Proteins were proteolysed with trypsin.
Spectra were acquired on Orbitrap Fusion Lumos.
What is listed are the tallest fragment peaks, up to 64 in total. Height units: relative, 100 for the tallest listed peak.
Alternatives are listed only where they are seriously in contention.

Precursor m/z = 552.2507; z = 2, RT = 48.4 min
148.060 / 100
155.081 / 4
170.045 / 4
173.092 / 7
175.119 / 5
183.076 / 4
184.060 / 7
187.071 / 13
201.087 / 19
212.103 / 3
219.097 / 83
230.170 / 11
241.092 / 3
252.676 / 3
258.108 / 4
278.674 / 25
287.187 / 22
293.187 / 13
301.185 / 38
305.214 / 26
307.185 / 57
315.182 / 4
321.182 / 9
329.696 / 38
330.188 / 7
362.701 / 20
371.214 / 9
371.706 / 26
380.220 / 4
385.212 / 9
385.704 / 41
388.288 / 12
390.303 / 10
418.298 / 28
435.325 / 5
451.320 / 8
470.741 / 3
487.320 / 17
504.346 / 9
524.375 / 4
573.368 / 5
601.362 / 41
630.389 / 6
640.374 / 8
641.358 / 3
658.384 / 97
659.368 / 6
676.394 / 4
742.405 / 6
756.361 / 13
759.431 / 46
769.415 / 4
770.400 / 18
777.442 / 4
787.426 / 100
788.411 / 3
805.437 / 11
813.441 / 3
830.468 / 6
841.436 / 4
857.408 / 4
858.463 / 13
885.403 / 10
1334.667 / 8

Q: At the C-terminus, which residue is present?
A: The residue is glutamate (E).

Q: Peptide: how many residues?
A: The peptide is 7 residues long.

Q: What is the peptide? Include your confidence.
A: [+304.2071]-LS[+79.9663]NGEAE
Conf.: 0.99

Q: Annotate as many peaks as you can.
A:
y1 148.060
int. GE 187.071
y2-H2O 201.087
y2 219.097
int. GEA 258.108
cleaved tag 305.214
a1 390.303
b1 418.298
b2-H3PO4 487.320
b3-H3PO4 601.362
b4-H3PO4 658.384
b4 756.361
b5-H3PO4 787.426
a5 857.408
b6-H3PO4 858.463
b5 885.403

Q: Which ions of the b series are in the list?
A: b1, b4 and b5.

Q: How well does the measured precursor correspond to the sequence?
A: Expected m/z 552.2507; deviation 0.0 ppm.